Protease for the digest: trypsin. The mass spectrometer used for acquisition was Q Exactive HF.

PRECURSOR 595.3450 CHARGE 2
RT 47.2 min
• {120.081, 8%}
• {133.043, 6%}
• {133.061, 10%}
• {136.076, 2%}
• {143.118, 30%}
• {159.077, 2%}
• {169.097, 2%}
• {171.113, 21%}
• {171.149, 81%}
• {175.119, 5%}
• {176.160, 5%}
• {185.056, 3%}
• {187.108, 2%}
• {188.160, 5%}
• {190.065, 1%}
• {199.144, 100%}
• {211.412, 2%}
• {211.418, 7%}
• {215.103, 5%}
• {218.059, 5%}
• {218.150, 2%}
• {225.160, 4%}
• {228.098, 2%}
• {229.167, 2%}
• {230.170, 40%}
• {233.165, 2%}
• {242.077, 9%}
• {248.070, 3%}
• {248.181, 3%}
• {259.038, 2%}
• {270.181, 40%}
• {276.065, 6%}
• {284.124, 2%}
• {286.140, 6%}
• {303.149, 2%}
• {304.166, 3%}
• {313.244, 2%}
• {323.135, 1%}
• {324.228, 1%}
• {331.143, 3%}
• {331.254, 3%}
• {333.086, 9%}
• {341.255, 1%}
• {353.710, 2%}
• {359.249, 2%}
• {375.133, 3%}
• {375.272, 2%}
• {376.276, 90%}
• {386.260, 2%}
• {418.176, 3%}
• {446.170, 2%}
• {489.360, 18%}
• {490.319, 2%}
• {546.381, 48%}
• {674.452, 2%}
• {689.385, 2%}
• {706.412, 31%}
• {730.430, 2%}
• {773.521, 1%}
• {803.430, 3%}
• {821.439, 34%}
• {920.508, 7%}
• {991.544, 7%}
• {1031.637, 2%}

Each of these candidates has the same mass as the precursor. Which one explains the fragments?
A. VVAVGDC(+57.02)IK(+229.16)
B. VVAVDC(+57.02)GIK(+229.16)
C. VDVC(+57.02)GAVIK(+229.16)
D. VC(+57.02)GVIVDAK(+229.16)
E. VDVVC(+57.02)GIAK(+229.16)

Which one? B, VVAVDC(+57.02)GIK(+229.16).

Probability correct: 0.99
Peaks accounted for: 133.043 [immonium C(cam)], 143.118 [internal-VA-CO], 171.113 [internal-VA], 171.149 [a2], 187.108 [internal-VD-CO], 190.065 [internal-C(+57.02)G-CO], 199.144 [b2], 215.103 [internal-VD], 218.059 [internal-C(+57.02)G], 230.170 [cleaved tag], 248.070 [internal-DC(+57.02)-CO], 270.181 [b3], 276.065 [internal-DC(+57.02)], 286.140 [internal-AVD], 331.143 [internal-C(+57.02)GI], 333.086 [internal-DC(+57.02)G], 353.710 [y4 2+], 359.249 [y1-NH3], 375.133 [internal-VDC(+57.02)], 376.276 [y1], 446.170 [internal-AVDC(+57.02)], 489.360 [y2], 546.381 [y3], 689.385 [y4-NH3], 706.412 [y4], 803.430 [y5-H2O], 821.439 [y5], 920.508 [y6], 991.544 [y7]